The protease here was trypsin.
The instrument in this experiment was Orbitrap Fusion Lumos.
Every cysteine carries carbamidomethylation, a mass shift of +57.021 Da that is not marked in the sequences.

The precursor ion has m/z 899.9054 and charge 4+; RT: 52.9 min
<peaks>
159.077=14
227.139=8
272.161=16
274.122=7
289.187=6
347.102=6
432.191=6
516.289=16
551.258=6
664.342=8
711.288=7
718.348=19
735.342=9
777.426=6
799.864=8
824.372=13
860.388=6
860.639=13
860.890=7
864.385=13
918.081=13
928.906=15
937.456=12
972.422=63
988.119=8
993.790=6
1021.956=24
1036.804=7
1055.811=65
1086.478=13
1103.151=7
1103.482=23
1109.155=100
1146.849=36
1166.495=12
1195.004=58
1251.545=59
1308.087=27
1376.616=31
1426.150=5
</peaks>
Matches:
1. SALCGEQVHILGCEVSEEEFREGFDSDINNR | 99%
Modified residues: only the fixed ones | Chemical formula: C149H230N44O56S2 | Precursor mass error: -0.5 ppm | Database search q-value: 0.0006 | Neutral mass: 3595.592 Da | Residues whose order the peaks leave open: S1-A2, G12-C13, F20-D25, S26-D27, I28-N29, N30-R31
Fragment ions:
mz,ion
159.077,b2
272.161,b3
274.122,int(LC)
347.102,int(CGE)
432.191,b4
516.289,y4
718.348,y6
735.342,y12^2+
799.864,y13^2+
860.388,y29^4+
860.639,y29^4+ iso1
860.890,y29^4+ iso2
864.385,y14^2+
918.081,y23^3+
928.906,y15^2+
972.422,y16^2+
993.790,y25^3+
1021.956,y17^2+
1036.804,y26^3+
1055.811,y27^3+
1086.478,y18^2+
1103.482,b29^3+
1109.155,y28^3+
1146.849,y29^3+
1195.004,y20^2+
1251.545,y21^2+
1308.087,y22^2+
1376.616,y23^2+
1426.150,y24^2+